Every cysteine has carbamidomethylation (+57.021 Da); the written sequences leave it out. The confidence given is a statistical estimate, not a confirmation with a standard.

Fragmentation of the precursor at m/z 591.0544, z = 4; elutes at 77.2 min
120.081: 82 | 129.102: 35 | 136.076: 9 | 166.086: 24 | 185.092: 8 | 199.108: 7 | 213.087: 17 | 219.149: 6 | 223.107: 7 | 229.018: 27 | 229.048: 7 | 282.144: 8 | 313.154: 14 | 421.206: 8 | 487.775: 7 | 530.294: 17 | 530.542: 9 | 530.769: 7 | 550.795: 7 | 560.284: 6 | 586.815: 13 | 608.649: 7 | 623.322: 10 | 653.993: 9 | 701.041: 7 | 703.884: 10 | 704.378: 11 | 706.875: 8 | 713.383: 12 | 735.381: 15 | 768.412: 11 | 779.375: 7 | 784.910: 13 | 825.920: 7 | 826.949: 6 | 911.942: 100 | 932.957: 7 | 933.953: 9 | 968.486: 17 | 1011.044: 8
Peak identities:
911.942 b15 2+
120.081 Imm-F
166.086 y1
968.486 b16 2+
313.154 y2
768.412 b12 2+
704.378 b5
703.884 b11 2+
136.076 Imm-Y
825.920 b13 2+
Proposed peptide: KYRQQGRNYIVEDGDIIFF [fairly high, 90%]
Molecular formula: C108H161N29O31
Precursor mass error: -1.2 ppm
Neutral mass: 2360.188 Da
Residues the ladder does not order: K1-Q5, G6-V11, G14-D15

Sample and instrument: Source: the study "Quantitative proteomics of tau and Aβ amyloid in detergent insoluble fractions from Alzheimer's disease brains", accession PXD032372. Taxonomy: Homo sapiens. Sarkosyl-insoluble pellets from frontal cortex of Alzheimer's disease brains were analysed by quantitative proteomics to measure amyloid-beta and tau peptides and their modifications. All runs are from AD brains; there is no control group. Conditions of this sample: material: frontal cortex; clinical group: Alzheimer's disease. The protein sample was treated with Lys-N for digestion. Mass spectrometer Orbitrap Eclipse, fragmentation HCD.